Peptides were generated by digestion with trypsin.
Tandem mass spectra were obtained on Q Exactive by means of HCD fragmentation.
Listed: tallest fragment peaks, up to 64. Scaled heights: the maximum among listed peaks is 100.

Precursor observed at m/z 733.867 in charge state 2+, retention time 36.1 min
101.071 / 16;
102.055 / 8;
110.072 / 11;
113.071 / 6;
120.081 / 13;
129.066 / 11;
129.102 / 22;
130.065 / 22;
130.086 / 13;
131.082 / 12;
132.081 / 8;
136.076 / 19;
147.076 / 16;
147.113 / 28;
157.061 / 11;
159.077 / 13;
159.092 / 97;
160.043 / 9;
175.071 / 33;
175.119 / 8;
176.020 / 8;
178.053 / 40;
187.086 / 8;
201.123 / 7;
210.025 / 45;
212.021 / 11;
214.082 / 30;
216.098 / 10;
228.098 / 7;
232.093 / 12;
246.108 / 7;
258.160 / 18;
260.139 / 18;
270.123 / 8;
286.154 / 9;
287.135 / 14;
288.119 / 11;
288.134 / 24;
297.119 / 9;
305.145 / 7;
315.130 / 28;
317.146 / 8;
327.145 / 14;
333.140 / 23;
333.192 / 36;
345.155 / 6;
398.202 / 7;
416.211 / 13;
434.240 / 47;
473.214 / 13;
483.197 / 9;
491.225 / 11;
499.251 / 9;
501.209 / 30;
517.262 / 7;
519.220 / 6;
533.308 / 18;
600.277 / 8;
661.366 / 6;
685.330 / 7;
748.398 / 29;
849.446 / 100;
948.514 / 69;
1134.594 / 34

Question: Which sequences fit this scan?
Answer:
1. SSGTWVTSQVTWK [99%]

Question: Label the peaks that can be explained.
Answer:
- y1, 147.11
- y2, 333.19
- y3, 434.24
- y4, 533.31
- y5, 661.37
- y6, 748.40
- y7, 849.45
- y8, 948.51
- y9, 1134.59
- b2, 175.07
- b3, 232.09
- b4, 333.14
- b5, 519.22
- y1-H2O, 129.10
- y1-NH3, 130.09
- b2-H2O, 157.06
- b3-H2O, 214.08
- b4-H2O, 315.13
- b5-H2O, 501.21
- b6-H2O, 600.28
- a2, 147.08
- a4, 305.15
- a5, 491.23
- internal GT-CO, 131.08
- internal GT, 159.08
- internal VT, 201.12
- internal SQ, 216.10
- internal SGT-H2O, 228.10
- internal SGT, 246.11
- internal WV-CO, 258.16
- internal TW-CO, 260.14
- internal TW-H2O, 270.12
- internal WV, 286.15
- internal TW, 288.13
- internal TSQ, 317.15
- internal GTW-H2O, 327.15
- internal GTW, 345.16
- internal VTSQ, 416.21
- imm. Q, 101.07
- imm. W, 159.09